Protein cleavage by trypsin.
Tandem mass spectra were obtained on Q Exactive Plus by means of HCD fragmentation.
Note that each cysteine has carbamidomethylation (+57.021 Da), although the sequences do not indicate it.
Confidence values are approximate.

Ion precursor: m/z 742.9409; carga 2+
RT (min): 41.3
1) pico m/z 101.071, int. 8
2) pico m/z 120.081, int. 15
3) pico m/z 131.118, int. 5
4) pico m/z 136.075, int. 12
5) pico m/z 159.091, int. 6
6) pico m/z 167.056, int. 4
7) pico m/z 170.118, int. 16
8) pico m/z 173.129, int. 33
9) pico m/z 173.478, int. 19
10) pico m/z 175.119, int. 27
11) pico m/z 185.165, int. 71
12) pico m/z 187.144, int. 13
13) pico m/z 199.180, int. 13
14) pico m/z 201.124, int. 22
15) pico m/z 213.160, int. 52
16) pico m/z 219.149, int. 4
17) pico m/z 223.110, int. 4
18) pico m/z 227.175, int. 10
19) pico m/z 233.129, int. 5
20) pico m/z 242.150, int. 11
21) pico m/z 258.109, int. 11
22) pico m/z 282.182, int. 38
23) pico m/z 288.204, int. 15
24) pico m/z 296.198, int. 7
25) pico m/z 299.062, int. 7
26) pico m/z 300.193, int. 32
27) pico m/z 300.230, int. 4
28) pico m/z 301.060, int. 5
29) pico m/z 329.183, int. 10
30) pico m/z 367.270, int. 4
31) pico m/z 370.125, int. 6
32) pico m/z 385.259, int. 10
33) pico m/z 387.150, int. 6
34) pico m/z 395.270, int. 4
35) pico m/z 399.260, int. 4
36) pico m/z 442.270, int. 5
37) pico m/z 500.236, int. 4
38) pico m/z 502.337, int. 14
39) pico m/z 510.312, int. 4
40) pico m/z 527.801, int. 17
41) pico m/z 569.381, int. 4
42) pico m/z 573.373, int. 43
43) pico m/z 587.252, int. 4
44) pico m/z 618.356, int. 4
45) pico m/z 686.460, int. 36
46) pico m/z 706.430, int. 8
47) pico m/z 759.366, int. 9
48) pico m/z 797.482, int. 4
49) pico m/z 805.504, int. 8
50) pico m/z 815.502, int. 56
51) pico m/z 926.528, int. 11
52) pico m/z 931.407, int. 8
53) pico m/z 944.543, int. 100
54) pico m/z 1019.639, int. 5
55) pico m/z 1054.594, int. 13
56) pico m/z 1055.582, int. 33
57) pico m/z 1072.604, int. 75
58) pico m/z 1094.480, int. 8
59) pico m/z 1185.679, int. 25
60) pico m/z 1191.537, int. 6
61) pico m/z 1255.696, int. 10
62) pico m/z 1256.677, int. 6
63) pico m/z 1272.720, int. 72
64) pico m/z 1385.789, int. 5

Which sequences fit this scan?
VLSLQEEIAK[hydroxyisobutyryl]LR - 90%

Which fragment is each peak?
imm(Q) 101.07, int LS-28 173.13, y1 175.12, a2 185.17, int LS 201.12, b2 213.16, int LQ 242.15, int QE 258.11, b3-18 282.18, y2 288.20, b3 300.19, int SLQ 329.18, int QEE 387.15, b4-18 395.27, int IAK[hydroxyisobutyryl] 399.26, int LSLQ 442.27, int LQEE 500.24, y3 502.34, y8-18^2+ 527.80, y4 573.37, y5 686.46, y6 815.50, y7-18 926.53, y7 944.54, y8-18 1054.59, y8-17 1055.58, y8 1072.60, y9 1185.68, y10-17 1255.70, y10 1272.72

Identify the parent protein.
Unconventional myosin-Va (Myo5a, Q99104), residues 985 to 996.

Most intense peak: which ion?
What appears at m/z 944.543 is y7, namely the last 7 residues (EEIAKLR), charge 1+.